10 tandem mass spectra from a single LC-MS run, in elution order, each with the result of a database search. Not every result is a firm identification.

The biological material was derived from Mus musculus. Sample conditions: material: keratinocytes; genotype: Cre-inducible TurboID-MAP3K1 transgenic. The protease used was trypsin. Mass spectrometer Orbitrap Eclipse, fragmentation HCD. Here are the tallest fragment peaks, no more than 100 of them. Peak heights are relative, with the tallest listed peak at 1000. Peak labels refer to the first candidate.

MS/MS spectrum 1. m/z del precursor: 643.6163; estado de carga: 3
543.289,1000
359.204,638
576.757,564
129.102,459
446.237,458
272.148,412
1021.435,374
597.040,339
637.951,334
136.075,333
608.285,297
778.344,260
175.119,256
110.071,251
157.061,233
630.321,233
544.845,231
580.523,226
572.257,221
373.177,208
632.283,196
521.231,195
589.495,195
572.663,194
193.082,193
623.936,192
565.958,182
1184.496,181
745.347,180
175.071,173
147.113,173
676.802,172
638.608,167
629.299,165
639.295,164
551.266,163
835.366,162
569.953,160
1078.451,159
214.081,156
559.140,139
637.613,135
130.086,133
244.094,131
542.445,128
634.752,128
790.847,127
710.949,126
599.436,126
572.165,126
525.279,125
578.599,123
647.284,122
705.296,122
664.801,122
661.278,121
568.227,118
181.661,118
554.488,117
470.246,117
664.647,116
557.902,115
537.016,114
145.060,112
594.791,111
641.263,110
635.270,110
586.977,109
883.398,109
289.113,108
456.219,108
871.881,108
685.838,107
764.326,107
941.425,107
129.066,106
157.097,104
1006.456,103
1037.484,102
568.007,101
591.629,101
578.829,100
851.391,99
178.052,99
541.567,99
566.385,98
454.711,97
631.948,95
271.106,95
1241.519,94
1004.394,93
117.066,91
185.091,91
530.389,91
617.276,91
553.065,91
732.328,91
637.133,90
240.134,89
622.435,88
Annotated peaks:
y1 +K	147.11
y5	608.29
y6 +H	745.35
y6²⁺	373.18
y7²⁺ +Y	454.71
b6	778.34
b8 +QD	1021.44
b9 +Y	1184.50
b10²⁺ +H	661.28
y1-H2O	129.10
y1-NH3	130.09
b8-NH3	1004.39
prec-H2O³⁺	637.61
prec-NH3³⁺	637.95
Imm-H	110.07
Imm-Y	136.08
Putative peptide: RQQYSDQDYHSSTE[+57.0215]K
Conf.: speculative
Close rivals: RQQYSDQDYH[+57.0215]SSTEK, speculative
Observed mass: 1927.827 Da

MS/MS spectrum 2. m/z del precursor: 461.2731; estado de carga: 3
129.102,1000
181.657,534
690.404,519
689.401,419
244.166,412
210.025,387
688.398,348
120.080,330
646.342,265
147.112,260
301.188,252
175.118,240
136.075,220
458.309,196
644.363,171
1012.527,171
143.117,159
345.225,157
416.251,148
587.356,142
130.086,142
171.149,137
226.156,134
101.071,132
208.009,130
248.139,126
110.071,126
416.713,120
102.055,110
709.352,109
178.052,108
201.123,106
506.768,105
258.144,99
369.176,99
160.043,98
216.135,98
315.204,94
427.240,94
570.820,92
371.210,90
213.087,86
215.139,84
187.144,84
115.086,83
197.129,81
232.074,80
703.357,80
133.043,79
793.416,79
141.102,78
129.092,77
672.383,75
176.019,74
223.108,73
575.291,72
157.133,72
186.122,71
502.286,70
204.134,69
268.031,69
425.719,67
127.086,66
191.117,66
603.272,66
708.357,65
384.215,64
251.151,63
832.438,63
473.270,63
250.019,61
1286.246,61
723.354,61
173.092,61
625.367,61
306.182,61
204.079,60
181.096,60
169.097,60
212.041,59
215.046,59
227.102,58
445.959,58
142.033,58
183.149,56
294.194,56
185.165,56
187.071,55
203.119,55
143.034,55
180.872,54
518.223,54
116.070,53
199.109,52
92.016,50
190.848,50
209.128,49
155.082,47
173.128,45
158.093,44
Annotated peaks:
y1 +K	147.11
y2 +P	244.17
y3 +A	315.20
y4 +T	416.25
y6 +DI	644.36
y9 +PD[+57.0215]V	1012.53
y9²⁺	506.77
y10²⁺ +K	570.82
b7²⁺	427.24
y1-H2O	129.10
y1-NH3	130.09
y2-H2O	226.16
Putative peptide: LKKPD[+57.0215]VDITAPK
Conf.: speculative
Close rivals: nothing close
Observed mass: 1380.797 Da

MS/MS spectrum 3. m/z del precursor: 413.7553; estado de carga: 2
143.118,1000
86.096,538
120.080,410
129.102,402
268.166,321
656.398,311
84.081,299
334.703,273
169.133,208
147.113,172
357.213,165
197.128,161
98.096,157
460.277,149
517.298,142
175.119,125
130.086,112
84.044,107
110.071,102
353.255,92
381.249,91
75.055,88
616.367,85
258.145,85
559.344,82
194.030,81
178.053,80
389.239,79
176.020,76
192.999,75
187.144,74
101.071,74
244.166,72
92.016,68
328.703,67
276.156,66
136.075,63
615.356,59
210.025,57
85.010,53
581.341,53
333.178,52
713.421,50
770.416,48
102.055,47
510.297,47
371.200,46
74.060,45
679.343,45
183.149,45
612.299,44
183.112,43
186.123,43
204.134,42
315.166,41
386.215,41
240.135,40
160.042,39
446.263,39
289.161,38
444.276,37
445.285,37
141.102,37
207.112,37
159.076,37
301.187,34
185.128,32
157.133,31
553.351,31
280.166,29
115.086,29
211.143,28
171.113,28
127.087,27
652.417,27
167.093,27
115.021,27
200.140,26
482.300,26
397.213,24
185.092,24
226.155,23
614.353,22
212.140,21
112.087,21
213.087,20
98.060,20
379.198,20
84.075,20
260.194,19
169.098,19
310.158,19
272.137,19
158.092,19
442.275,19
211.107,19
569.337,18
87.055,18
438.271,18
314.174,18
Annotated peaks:
y1 +K	147.11
y2 +E	276.16
y3 +I	389.24
y4 +A	460.28
y5 +V	559.34
y6 +P	656.40
y6²⁺	328.70
b1 +[+57.0215]-I	171.11
b2 +P	268.17
b4 +VA	438.27
y1-H2O	129.10
y1-NH3	130.09
y2-H2O	258.15
a1	143.12
internal AIE	314.17
internal PVAI	381.25
Imm-E-H2O	84.04
Imm-K-NH3	84.08
Imm-L/I	86.10
Imm-E	102.06
Putative peptide: [+57.0215]-IPVAIEK
Conf.: good
Close rivals: nothing close
Share of listed intensity explained: 46%; Observed mass: 825.496 Da; Residues whose order the peaks leave open: none

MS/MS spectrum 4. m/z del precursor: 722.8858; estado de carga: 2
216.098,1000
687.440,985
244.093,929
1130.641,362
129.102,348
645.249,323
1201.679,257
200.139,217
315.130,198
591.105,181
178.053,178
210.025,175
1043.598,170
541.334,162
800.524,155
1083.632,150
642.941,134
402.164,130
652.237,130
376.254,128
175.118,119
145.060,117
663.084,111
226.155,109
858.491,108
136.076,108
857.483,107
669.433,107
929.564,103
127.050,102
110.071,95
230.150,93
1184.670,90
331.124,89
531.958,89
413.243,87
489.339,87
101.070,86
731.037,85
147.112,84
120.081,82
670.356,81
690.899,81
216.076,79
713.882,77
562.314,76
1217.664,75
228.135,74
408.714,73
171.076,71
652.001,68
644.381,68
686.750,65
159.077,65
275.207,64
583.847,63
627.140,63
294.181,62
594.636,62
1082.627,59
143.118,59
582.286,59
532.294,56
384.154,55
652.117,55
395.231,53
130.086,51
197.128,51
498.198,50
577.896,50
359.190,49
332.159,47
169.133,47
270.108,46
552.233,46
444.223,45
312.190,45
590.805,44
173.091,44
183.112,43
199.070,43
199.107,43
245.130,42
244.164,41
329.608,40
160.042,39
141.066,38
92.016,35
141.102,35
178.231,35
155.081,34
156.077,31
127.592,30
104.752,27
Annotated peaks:
y1 +K	147.11
y2 +K	275.21
y3 +T	376.25
y4 +L	489.34
y6 +PT	687.44
y7 +I	800.52
y8 +E	929.56
y9 +N	1043.60
y10 +S	1130.64
y11 +A	1201.68
b2 +[+57.0215]-DA	244.09
b3 +A	315.13
b4 +S	402.16
b6 +NE	645.25
y1-H2O	129.10
y1-NH3	130.09
y6-H2O	669.43
b4-H2O	384.15
b5-H2O	498.20
a1	145.06
a2	216.10
prec-H2O²⁺	713.88
internal AS-H2O	141.07
internal AS	159.08
internal PT	199.11
internal TK	230.15
internal IPT-H2O	294.18
internal IPT	312.19
internal SNE	331.12
internal PTLTK	541.33
Putative peptide: [+57.0215]-DAASNEIPTLTKK
Conf.: fair
Close rivals: D[+57.0215]AASNEIPTLTKK, speculative
Observed mass: 1443.757 Da

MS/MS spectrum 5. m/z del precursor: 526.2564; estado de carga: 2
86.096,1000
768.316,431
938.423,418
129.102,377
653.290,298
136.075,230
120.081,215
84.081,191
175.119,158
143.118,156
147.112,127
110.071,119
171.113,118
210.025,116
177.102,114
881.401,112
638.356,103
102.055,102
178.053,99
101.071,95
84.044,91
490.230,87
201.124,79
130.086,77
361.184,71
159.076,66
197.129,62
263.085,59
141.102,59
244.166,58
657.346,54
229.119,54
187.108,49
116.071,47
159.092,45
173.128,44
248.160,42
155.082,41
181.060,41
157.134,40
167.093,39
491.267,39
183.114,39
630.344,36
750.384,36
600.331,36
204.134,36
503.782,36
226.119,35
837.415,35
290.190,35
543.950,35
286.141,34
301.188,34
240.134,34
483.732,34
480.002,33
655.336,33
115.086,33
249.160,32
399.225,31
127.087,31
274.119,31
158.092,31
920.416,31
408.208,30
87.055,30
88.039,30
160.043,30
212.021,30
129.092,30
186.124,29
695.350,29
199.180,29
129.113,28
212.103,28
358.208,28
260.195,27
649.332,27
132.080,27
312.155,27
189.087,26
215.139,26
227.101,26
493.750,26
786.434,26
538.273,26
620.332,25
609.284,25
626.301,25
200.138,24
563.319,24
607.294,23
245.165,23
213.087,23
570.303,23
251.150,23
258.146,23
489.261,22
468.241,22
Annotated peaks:
y1 +R	175.12
y2 +E[+57.0215]	361.18
y3 +E	490.23
y4 +Y	653.29
y5 +D	768.32
y6 +L	881.40
y7 +G	938.42
b2 +LG	171.11
b4 +LD	399.23
y1-NH3	158.09
y7-H2O	920.42
a2	143.12
internal LD-CO	201.12
internal LD	229.12
internal GLD	286.14
Imm-E-H2O	84.04
Imm-L/I	86.10
Imm-D	88.04
Imm-E	102.06
Imm-R	129.11
Imm-Y	136.08
Putative peptide: LGLDYEE[+57.0215]R
Conf.: fair
Close rivals: nothing close
Observed mass: 1050.498 Da

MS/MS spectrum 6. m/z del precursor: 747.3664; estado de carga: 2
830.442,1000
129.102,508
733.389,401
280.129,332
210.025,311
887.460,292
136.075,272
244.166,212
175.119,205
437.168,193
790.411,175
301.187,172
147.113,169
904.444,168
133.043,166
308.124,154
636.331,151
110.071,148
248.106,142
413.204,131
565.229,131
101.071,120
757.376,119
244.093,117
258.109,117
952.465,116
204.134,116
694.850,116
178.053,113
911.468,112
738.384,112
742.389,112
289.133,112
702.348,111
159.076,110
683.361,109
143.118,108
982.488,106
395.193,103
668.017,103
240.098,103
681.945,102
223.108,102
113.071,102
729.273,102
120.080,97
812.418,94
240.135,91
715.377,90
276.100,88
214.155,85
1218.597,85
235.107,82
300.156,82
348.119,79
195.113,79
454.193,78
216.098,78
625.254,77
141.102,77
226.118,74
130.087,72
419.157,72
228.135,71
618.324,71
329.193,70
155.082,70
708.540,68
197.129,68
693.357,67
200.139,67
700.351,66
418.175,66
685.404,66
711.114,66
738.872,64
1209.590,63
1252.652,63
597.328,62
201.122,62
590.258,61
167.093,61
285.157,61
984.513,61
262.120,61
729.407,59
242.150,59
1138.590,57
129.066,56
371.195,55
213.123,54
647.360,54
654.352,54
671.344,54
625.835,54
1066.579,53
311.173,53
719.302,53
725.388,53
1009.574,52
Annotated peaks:
y1 +K	147.11
y6	636.33
y7 +P	733.39
y8 +P	830.44
b2 +[+57.0215]-SY	308.12
b3 +E	437.17
b4 +Q	565.23
y1-H2O	129.10
y1-NH3	130.09
y6-H2O	618.32
y7-H2O	715.38
b3-H2O	419.16
a2	280.13
Imm-Q	101.07
Imm-F	120.08
Imm-Y	136.08
Putative peptide: [+57.0215]-SYEQVPPPGFTSK
Conf.: fair
Close rivals: nothing close
Observed mass: 1492.718 Da

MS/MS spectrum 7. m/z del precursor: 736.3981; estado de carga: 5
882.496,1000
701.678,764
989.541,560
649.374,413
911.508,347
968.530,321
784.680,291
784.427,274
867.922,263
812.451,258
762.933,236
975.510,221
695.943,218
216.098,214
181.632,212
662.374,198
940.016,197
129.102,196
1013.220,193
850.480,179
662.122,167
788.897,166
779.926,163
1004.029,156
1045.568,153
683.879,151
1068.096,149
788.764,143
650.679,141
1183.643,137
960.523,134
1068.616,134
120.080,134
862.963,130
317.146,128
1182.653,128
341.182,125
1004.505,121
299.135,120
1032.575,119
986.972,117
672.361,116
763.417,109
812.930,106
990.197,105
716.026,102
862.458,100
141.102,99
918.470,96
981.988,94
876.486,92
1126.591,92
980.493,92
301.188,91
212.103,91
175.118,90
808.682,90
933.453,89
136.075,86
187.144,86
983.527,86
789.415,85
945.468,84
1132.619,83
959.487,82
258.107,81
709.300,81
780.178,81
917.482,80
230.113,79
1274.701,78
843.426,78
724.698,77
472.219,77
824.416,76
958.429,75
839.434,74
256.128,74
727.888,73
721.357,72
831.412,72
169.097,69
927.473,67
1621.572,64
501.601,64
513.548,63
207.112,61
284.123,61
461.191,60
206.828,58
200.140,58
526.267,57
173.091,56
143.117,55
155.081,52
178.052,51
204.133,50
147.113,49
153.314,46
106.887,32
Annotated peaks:
y1 +R	175.12
y13²⁺	762.93
y16²⁺ +PE[+57.0215]K	968.53
y17²⁺ +K	1032.58
y18²⁺ +A	1068.10
y20²⁺ +TQ	1182.65
y20³⁺	788.76
y21³⁺ +A	812.45
y22²⁺ +L	1274.70
y23³⁺ +P	882.50
y24³⁺ +S	911.51
y25³⁺ +F	960.52
y26³⁺ +S	989.54
y27³⁺ +A	1013.22
y28³⁺ +P	1045.57
b2 +SQ	216.10
b3 +T	317.15
y11-NH3²⁺	662.37
b3-H2O	299.14
b5-H2O	526.27
b17-H2O²⁺	862.96
b19-H2O²⁺	1004.51
internal PAS	256.13
Imm-F	120.08
Putative peptide: SQTLNPASFSPLATQAKPE[+57.0215]KPSTLQRPQETVIR
Conf.: tentative
Close rivals: SQTLNPASFSPLATQAKPEK[+57.0215]PSTLQRPQETVIR, speculative; SQTLNPASFSPLATQAK[+57.0215]PEKPSTLQRPQETVIR, speculative
Observed mass: 3676.954 Da

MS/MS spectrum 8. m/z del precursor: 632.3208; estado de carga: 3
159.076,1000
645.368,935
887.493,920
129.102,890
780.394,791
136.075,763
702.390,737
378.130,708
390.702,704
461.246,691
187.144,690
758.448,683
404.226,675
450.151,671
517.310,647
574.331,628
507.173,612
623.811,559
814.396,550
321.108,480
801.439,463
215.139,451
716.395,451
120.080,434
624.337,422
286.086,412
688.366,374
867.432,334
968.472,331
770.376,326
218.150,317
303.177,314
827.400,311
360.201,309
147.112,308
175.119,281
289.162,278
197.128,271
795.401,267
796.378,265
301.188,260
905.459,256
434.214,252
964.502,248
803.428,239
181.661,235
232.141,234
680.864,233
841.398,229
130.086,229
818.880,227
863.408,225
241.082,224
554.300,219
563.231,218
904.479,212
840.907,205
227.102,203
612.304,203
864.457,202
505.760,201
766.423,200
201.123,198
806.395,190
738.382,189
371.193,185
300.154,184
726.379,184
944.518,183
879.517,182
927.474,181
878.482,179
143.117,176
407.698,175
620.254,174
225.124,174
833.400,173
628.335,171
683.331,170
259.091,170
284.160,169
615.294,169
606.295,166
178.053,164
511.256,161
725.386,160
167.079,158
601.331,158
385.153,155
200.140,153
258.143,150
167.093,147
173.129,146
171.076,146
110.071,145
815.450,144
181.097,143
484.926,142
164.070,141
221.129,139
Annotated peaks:
y1 +K	147.11
y4 +FM[+15.9949]I	554.30
y5 +E	683.33
y6 +P	780.39
y6²⁺	390.70
y7 +S	867.43
y7²⁺	434.21
y8 +T	968.47
b7	814.40
b7²⁺	407.70
b8 +I	927.47
y1-H2O	129.10
y1-NH3	130.09
y6-CH4SO	716.40
y7-CH4SO	803.43
y8-CH4SO	904.48
b5-H2O	511.26
b6-H2O	624.34
b7-H2O	796.38
b9-H2O²⁺	505.76
a2	159.08
a3	258.14
Imm-F	120.08
Putative peptide: EGVKDID[+57.0215]ITSPEFM[+15.9949]IK
Conf.: speculative
Close rivals: nothing close
Observed mass: 1893.941 Da

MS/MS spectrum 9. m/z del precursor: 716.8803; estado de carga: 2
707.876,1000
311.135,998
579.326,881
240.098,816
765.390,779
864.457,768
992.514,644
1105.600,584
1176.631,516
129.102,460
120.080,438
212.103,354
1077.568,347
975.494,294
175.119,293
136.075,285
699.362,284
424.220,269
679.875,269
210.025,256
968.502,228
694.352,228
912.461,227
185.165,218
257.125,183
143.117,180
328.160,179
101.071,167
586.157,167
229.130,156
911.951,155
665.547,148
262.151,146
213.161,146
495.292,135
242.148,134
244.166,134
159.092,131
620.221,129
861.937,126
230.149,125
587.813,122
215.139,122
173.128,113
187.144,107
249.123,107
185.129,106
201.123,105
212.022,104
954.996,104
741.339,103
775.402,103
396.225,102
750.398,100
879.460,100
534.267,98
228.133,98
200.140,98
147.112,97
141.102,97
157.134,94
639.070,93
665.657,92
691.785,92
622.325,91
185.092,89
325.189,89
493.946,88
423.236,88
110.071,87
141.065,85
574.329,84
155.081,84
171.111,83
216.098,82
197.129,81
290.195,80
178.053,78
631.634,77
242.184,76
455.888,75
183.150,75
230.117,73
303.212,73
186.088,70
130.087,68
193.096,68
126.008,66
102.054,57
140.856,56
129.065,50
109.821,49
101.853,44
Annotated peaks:
y1 +R	175.12
y2 +S	262.15
y5 +GFI	579.33
y6 +D	694.35
y7 +A	765.39
y8 +V	864.46
y9 +Q	992.51
y10 +L	1105.60
y11 +A	1176.63
b1 +[+57.0215]-Q	186.09
b2 +A	257.13
b3 +A	328.16
y9-NH3	975.49
b2-NH3	240.10
b3-NH3	311.14
b4-H2O	423.24
b4-NH3	424.22
a2	229.13
prec-H2O²⁺	707.88
internal VA-CO	143.12
internal AL-CO	157.13
internal VA	171.11
internal IS-CO	173.13
internal AL	185.13
internal QV-CO	200.14
internal IS	201.12
internal QV	228.13
internal LQ	242.15
Imm-Q	101.07
Imm-F	120.08
Putative peptide: [+57.0215]-QAALQVADGFISR
Conf.: fair
Close rivals: nothing close
Observed mass: 1431.746 Da

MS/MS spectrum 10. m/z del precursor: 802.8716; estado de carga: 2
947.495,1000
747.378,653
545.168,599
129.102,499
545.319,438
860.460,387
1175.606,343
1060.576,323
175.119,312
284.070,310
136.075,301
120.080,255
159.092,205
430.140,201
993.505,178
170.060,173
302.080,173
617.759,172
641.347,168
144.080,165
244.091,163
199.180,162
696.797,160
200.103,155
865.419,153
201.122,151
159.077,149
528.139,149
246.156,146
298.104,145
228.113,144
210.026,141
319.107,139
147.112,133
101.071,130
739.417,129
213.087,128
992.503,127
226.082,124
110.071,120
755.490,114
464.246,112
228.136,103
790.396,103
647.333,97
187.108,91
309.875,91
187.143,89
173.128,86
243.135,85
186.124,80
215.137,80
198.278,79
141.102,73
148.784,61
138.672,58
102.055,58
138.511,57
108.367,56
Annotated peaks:
y1 +R	175.12
y2 +A	246.16
y4 +WL	545.32
y6 +SD	747.38
y7 +I	860.46
y8 +S	947.50
y9 +L	1060.58
y10 +D	1175.61
b3 +C[+39.9949]SA	302.08
b4 +Q	430.14
b5 +D	545.17
b3-H2O	284.07
b5-NH3	528.14
internal SA	159.08
internal LS-CO	173.13
internal AQ	200.10
internal LS	201.12
internal QD	244.09
Imm-Q	101.07
Imm-W	159.09
Putative peptide: C[+39.9949]SAQDLSISDWLAR
Conf.: fair
Close rivals: nothing close
Observed mass: 1603.729 Da